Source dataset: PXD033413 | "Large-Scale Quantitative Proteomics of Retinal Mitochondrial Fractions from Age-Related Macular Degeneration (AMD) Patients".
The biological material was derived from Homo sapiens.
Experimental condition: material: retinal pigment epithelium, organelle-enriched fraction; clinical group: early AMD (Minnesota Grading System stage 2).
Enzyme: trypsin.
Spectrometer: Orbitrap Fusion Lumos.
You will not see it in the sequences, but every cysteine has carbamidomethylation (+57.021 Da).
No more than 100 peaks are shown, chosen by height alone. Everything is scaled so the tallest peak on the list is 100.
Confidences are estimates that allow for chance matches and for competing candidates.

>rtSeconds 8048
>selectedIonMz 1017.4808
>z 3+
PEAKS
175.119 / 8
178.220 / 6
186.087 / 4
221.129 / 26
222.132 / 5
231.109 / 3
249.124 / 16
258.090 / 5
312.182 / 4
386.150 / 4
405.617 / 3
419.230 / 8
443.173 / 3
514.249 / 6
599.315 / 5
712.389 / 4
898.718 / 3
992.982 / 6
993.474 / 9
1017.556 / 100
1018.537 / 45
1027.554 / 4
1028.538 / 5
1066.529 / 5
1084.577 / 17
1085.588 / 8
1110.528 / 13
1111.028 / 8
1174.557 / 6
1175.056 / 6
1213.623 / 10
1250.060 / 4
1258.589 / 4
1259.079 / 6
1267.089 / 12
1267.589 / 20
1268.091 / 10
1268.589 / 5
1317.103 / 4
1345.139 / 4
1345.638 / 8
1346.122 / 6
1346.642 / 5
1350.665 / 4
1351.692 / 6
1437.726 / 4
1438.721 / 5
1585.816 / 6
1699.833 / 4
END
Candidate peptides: {"TFLGVGQESFGEVDFSHEGPAFLTWHR": "very high"}
Mass error: -5.0 ppm; Bonds covered: 16 of 26; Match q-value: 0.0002; Taxon: Homo sapiens; Order not fixed by the main ion series: T1-F2, G6-Q7, E8-F10, G11-V13, D14-F15, P20-F22, T24-W25
Fragment ions: 175.119 y1, 186.087 internal-GQ, 221.129 a2, 222.132 a2 iso1, 231.109 b2-H2O, 249.124 b2, 312.182 y2, 419.230 b4, 599.315 y4, 712.389 y5, 992.982 y17^2, 1027.554 y8, 1066.529 b10, 1084.577 y9, 1085.588 y9 iso1, 1174.557 y20^2, 1175.056 y20^2 iso1, 1213.623 y10, 1258.589 y22-NH3^2, 1267.089 y22^2, 1267.589 y22^2 iso1, 1268.091 y22^2 iso2, 1268.589 y22^2 iso3, 1345.139 y24^2, 1345.638 y24^2 iso1, 1350.665 y11, 1437.726 y12, 1438.721 y12 iso1, 1699.833 y14